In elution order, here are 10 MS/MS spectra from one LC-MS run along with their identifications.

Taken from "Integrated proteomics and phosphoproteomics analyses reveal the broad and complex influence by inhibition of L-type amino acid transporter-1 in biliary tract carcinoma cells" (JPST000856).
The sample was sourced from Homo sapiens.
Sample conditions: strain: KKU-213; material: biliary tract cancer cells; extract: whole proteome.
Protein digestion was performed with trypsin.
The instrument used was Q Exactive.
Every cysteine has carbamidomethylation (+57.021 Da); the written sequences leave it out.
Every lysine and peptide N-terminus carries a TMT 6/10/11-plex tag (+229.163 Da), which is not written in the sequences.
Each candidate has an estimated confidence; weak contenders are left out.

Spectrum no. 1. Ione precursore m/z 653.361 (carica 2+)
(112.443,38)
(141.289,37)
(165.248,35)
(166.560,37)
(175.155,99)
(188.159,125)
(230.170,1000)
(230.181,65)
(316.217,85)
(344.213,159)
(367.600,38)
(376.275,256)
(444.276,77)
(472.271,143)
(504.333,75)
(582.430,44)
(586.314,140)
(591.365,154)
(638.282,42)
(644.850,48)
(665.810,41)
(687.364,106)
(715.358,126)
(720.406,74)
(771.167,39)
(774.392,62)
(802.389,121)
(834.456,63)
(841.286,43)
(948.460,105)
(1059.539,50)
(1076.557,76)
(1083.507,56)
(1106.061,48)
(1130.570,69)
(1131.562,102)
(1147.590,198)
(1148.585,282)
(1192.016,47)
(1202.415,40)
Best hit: NQNESQK, 99%
Formula: C48[13C]8H94N14[15N]2O19
Protein's organism: Homo sapiens
Assigned peaks:
(112.443,38) ?
(141.289,37) ?
(165.248,35) ?
(166.560,37) ?
(175.155,99) ?
(188.159,125) ?
(230.170,1000) intact tag
(230.181,65) ?
(316.217,85) a1
(344.213,159) b1
(367.600,38) ?
(376.275,256) y1
(444.276,77) a2
(472.271,143) b2
(504.333,75) y2
(582.430,44) ?
(586.314,140) b3
(591.365,154) y3
(638.282,42) ?
(644.850,48) prec-NH3^2
(665.810,41) ?
(687.364,106) a4
(715.358,126) b4
(720.406,74) y4
(771.167,39) ?
(774.392,62) a5
(802.389,121) b5
(834.456,63) y5
(841.286,43) ?
(948.460,105) ?
(1059.539,50) ?
(1076.557,76) ?
(1083.507,56) ?
(1106.061,48) ?
(1130.570,69) ?
(1131.562,102) ?
(1147.590,198) ?
(1148.585,282) ?
(1192.016,47) ?
(1202.415,40) ?

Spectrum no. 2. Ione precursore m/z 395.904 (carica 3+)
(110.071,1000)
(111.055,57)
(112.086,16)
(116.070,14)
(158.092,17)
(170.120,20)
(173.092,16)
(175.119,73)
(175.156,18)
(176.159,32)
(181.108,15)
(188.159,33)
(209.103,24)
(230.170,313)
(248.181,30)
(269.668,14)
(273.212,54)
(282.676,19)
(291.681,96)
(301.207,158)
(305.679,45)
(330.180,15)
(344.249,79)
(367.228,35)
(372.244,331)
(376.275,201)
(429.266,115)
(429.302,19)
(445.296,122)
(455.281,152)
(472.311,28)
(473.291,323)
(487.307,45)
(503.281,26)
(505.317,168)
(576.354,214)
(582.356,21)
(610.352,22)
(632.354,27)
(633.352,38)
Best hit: AATHAEK, 99%
Formula: C46[13C]8H90N12[15N]2O15
Protein's organism: Homo sapiens
Assigned peaks:
(110.071,1000) immonium H
(111.055,57) ?
(112.086,16) ?
(116.070,14) ?
(158.092,17) ?
(170.120,20) ?
(173.092,16) internal AT
(175.119,73) ?
(175.156,18) ?
(176.159,32) ?
(181.108,15) internal HA-CO
(188.159,33) ?
(209.103,24) internal HA
(230.170,313) intact tag
(248.181,30) ?
(269.668,14) ?
(273.212,54) a1
(282.676,19) ?
(291.681,96) ?
(301.207,158) b1
(305.679,45) b4^2
(330.180,15) ?
(344.249,79) a2
(367.228,35) ?
(372.244,331) b2
(376.275,201) y1
(429.266,115) ?
(429.302,19) ?
(445.296,122) a3
(455.281,152) b3-H2O
(472.311,28) ?
(473.291,323) b3
(487.307,45) y2-H2O
(503.281,26) ?
(505.317,168) y2
(576.354,214) y3
(582.356,21) a4
(610.352,22) b4
(632.354,27) ?
(633.352,38) ?

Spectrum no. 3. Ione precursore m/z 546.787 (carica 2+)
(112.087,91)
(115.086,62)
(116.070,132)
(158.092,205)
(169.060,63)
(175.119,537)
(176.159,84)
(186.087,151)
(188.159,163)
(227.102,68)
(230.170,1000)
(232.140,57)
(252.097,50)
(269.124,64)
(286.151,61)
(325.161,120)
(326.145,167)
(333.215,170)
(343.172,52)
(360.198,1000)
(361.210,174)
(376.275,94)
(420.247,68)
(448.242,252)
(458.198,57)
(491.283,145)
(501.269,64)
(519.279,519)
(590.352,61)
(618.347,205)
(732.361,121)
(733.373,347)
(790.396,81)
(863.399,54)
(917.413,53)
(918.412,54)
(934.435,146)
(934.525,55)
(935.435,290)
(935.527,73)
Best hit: MSAVDGQR, 99%
Formula: C41[13C]4H78N13[15N]O15S
Protein's organism: Homo sapiens
Assigned peaks:
(112.087,91) immonium R-NH3
(115.086,62) ?
(116.070,132) ?
(158.092,205) y1-NH3
(169.060,63) ?
(175.119,537) y1
(176.159,84) ?
(186.087,151) internal GQ
(188.159,163) ?
(227.102,68) ?
(230.170,1000) intact tag
(232.140,57) ?
(252.097,50) ?
(269.124,64) ?
(286.151,61) y2-NH3
(325.161,120) ?
(326.145,167) ?
(333.215,170) a1
(343.172,52) y3-NH3
(360.198,1000) y3
(361.210,174) b1
(376.275,94) ?
(420.247,68) a2
(448.242,252) b2
(458.198,57) y4-NH3
(491.283,145) a3
(501.269,64) b3-H2O
(519.279,519) b3
(590.352,61) a4
(618.347,205) b4
(732.361,121) y7
(733.373,347) b5
(790.396,81) b6
(863.399,54) ?
(917.413,53) ?
(918.412,54) ?
(934.435,146) ?
(934.525,55) ?
(935.435,290) ?
(935.527,73) ?

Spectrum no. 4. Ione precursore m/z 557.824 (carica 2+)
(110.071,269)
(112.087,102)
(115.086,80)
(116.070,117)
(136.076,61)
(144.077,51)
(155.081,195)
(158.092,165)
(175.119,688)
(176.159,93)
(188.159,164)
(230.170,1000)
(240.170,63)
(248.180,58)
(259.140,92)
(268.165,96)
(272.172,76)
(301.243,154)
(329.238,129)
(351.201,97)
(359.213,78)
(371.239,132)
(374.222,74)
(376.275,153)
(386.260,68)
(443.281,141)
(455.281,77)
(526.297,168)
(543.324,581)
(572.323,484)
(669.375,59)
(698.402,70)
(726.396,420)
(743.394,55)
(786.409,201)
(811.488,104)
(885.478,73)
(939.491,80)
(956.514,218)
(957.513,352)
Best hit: VGGEPGITR, 99%
Formula: C45[13C]4H84N13[15N]O15
Protein's organism: Homo sapiens
Assigned peaks:
(110.071,269) ?
(112.087,102) immonium R-NH3
(115.086,80) ?
(116.070,117) ?
(136.076,61) ?
(144.077,51) ?
(155.081,195) internal PG
(158.092,165) y1-NH3
(175.119,688) y1
(176.159,93) ?
(188.159,164) ?
(230.170,1000) intact tag
(240.170,63) ?
(248.180,58) ?
(259.140,92) y2-NH3
(268.165,96) internal PGI
(272.172,76) ?
(301.243,154) a1
(329.238,129) b1
(351.201,97) ?
(359.213,78) ?
(371.239,132) y3-H2O
(374.222,74) ?
(376.275,153) ?
(386.260,68) b2
(443.281,141) b3
(455.281,77) ?
(526.297,168) y5-NH3
(543.324,581) y5
(572.323,484) b4
(669.375,59) b5
(698.402,70) a6
(726.396,420) b6
(743.394,55) ?
(786.409,201) y8
(811.488,104) ?
(885.478,73) ?
(939.491,80) ?
(956.514,218) ?
(957.513,352) ?

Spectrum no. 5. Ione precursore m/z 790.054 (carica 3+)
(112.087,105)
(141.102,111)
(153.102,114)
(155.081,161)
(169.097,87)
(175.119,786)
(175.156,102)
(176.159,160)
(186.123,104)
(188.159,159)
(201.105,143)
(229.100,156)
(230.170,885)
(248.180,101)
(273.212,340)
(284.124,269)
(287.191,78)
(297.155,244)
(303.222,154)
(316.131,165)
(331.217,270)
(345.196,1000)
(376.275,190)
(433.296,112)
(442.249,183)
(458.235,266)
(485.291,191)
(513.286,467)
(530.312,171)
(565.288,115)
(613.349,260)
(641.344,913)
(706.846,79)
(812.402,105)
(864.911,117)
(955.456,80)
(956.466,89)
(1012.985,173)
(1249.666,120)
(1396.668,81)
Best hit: DPAQPMSPGEATQSGARPADR, 90%
Formula: C94[13C]4H159N30[15N]O35S
Protein's organism: Homo sapiens
Assigned peaks:
(112.087,105) immonium R-NH3
(141.102,111) internal PA-CO
(153.102,114) ?
(155.081,161) internal PG
(169.097,87) internal PA
(175.119,786) y1
(175.156,102) ?
(176.159,160) ?
(186.123,104) ?
(188.159,159) ?
(201.105,143) internal PM-CO
(229.100,156) internal PM
(230.170,885) intact tag
(248.180,101) ?
(273.212,340) ?
(284.124,269) internal PGE
(287.191,78) ?
(297.155,244) internal PAQ
(303.222,154) ?
(316.131,165) internal PMS
(331.217,270) ?
(345.196,1000) b1
(376.275,190) ?
(433.296,112) ?
(442.249,183) b2
(458.235,266) y4
(485.291,191) a3
(513.286,467) b3
(530.312,171) ?
(565.288,115) y11^2
(613.349,260) a4
(641.344,913) b4
(706.846,79) y14^2
(812.402,105) y8-NH3
(864.911,117) ?
(955.456,80) ?
(956.466,89) b7
(1012.985,173) ?
(1249.666,120) ?
(1396.668,81) ?

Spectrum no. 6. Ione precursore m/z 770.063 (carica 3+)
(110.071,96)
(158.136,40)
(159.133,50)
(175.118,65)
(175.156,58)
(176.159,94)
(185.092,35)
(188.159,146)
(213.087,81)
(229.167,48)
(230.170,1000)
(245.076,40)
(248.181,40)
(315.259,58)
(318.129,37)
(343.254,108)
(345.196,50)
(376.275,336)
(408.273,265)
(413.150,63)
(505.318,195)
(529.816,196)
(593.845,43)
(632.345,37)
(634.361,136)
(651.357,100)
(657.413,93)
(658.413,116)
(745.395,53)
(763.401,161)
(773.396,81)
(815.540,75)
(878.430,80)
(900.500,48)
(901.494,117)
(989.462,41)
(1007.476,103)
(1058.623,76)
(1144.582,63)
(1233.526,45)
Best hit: LKDQDQDEDEEEK, 99%
Formula: C88[13C]12H161N20[15N]3O38
Protein's organism: Homo sapiens
Assigned peaks:
(110.071,96) ?
(158.136,40) ?
(159.133,50) ?
(175.118,65) ?
(175.156,58) ?
(176.159,94) ?
(185.092,35) ?
(188.159,146) ?
(213.087,81) ?
(229.167,48) ?
(230.170,1000) intact tag
(245.076,40) internal DE
(248.181,40) ?
(315.259,58) a1
(318.129,37) ?
(343.254,108) b1
(345.196,50) ?
(376.275,336) y1
(408.273,265) b3^2
(413.150,63) ?
(505.318,195) y2
(529.816,196) b5^2
(593.845,43) b6^2
(632.345,37) ?
(634.361,136) y3
(651.357,100) b7^2
(657.413,93) ?
(658.413,116) ?
(745.395,53) y4-H2O
(763.401,161) y4
(773.396,81) b9^2
(815.540,75) b3
(878.430,80) y5
(900.500,48) ?
(901.494,117) ?
(989.462,41) y6-H2O
(1007.476,103) y6
(1058.623,76) b5
(1144.582,63) ?
(1233.526,45) y8-NH3

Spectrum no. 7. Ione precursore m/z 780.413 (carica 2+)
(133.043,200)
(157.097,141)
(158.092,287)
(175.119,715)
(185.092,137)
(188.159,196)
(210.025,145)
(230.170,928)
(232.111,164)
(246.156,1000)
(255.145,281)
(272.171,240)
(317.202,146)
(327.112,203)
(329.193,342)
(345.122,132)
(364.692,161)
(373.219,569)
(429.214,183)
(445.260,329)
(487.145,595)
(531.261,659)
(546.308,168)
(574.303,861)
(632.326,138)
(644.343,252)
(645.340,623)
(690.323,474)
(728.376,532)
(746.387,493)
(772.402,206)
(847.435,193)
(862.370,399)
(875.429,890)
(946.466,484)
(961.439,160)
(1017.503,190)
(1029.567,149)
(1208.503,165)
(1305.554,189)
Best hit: GEDIQTVNIDAR, 90%
Formula: C62[13C]4H111N18[15N]O24
Protein's organism: Homo sapiens
Assigned peaks:
(133.043,200) ?
(157.097,141) ?
(158.092,287) y1-NH3
(175.119,715) y1
(185.092,137) ?
(188.159,196) ?
(210.025,145) ?
(230.170,928) intact tag
(232.111,164) ?
(246.156,1000) y2
(255.145,281) ?
(272.171,240) ?
(317.202,146) ?
(327.112,203) ?
(329.193,342) ?
(345.122,132) ?
(364.692,161) ?
(373.219,569) ?
(429.214,183) ?
(445.260,329) ?
(487.145,595) ?
(531.261,659) b3
(546.308,168) ?
(574.303,861) ?
(632.326,138) ?
(644.343,252) b4
(645.340,623) ?
(690.323,474) ?
(728.376,532) ?
(746.387,493) ?
(772.402,206) b5
(847.435,193) ?
(862.370,399) ?
(875.429,890) ?
(946.466,484) ?
(961.439,160) ?
(1017.503,190) ?
(1029.567,149) y9
(1208.503,165) ?
(1305.554,189) ?

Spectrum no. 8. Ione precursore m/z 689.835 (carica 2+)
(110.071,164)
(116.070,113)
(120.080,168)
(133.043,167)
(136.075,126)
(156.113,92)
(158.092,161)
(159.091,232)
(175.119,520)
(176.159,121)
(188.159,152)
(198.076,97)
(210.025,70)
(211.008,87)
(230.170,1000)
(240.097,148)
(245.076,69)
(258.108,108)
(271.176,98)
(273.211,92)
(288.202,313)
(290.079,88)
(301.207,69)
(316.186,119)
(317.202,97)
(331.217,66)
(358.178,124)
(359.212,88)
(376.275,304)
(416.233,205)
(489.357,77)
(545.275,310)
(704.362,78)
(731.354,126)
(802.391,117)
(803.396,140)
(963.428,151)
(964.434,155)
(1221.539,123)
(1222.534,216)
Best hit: ADEWACELR, 99%
Formula: C56[13C]4H92N15[15N]O19S
Protein's organism: Homo sapiens
Assigned peaks:
(110.071,164) ?
(116.070,113) ?
(120.080,168) ?
(133.043,167) immonium C(cam)
(136.075,126) ?
(156.113,92) ?
(158.092,161) y1-NH3
(159.091,232) immonium W
(175.119,520) y1
(176.159,121) ?
(188.159,152) ?
(198.076,97) ?
(210.025,70) ?
(211.008,87) ?
(230.170,1000) intact tag
(240.097,148) ?
(245.076,69) ?
(258.108,108) ?
(271.176,98) y2-NH3
(273.211,92) a1
(288.202,313) y2
(290.079,88) ?
(301.207,69) b1
(316.186,119) ?
(317.202,97) ?
(331.217,66) ?
(358.178,124) ?
(359.212,88) ?
(376.275,304) ?
(416.233,205) b2
(489.357,77) ?
(545.275,310) b3
(704.362,78) ?
(731.354,126) b4
(802.391,117) b5
(803.396,140) ?
(963.428,151) y7
(964.434,155) y7 M+1
(1221.539,123) ?
(1222.534,216) ?

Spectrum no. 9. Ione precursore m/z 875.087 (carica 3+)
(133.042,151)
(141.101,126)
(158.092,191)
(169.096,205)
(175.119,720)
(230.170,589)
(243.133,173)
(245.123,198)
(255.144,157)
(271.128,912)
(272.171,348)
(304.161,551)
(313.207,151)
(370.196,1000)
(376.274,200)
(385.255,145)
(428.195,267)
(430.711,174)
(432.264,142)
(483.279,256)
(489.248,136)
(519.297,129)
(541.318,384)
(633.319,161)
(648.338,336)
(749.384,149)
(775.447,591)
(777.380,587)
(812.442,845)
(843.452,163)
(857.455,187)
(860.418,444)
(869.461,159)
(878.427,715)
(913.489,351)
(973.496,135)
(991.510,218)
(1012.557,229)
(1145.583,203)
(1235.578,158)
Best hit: TTSEETLEDCSEVTPAMQIPR, 99%
Formula: C105[13C]4H180N27[15N]O42S2
Protein's organism: Homo sapiens
Assigned peaks:
(133.042,151) immonium C(cam)
(141.101,126) internal PA-CO
(158.092,191) y1-NH3
(169.096,205) internal PA
(175.119,720) y1
(230.170,589) intact tag
(243.133,173) internal LE
(245.123,198) ?
(255.144,157) y2-NH3
(271.128,912) ?
(272.171,348) y2
(304.161,551) ?
(313.207,151) ?
(370.196,1000) ?
(376.274,200) ?
(385.255,145) y3
(428.195,267) internal PAMQ
(430.711,174) ?
(432.264,142) b2
(483.279,256) ?
(489.248,136) ?
(519.297,129) b3
(541.318,384) ?
(633.319,161) ?
(648.338,336) b4
(749.384,149) a5
(775.447,591) ?
(777.380,587) b5
(812.442,845) y7
(843.452,163) ?
(857.455,187) ?
(860.418,444) b6-H2O
(869.461,159) ?
(878.427,715) b6
(913.489,351) y8
(973.496,135) b7-H2O
(991.510,218) b7
(1012.557,229) y9
(1145.583,203) ?
(1235.578,158) b9

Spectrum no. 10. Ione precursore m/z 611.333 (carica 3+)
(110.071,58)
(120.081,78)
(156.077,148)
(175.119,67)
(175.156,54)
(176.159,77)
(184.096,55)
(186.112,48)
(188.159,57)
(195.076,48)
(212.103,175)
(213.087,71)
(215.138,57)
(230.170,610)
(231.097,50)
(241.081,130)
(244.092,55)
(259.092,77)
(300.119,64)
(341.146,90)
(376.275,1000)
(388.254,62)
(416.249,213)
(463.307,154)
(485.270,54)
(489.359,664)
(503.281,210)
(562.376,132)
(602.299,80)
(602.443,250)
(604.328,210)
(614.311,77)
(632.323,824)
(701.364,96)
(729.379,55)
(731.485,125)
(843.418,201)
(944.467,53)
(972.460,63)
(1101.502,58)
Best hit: WSEPNEEELIK, 99%
Formula: C77[13C]8H132N16[15N]2O26
Protein's organism: Homo sapiens
Assigned peaks:
(110.071,58) ?
(120.081,78) ?
(156.077,148) ?
(175.119,67) ?
(175.156,54) ?
(176.159,77) ?
(184.096,55) ?
(186.112,48) ?
(188.159,57) ?
(195.076,48) ?
(212.103,175) internal PN
(213.087,71) ?
(215.138,57) ?
(230.170,610) intact tag
(231.097,50) internal EE-CO
(241.081,130) internal EE-H2O
(244.092,55) internal NE
(259.092,77) internal EE
(300.119,64) ?
(341.146,90) internal EPN
(376.275,1000) y1
(388.254,62) a1
(416.249,213) b1
(463.307,154) ?
(485.270,54) b2-H2O
(489.359,664) y2
(503.281,210) b2
(562.376,132) ?
(602.299,80) ?
(602.443,250) y3
(604.328,210) a3
(614.311,77) b3-H2O
(632.323,824) b3
(701.364,96) ?
(729.379,55) b4
(731.485,125) y4
(843.418,201) b5
(944.467,53) a6
(972.460,63) b6
(1101.502,58) b7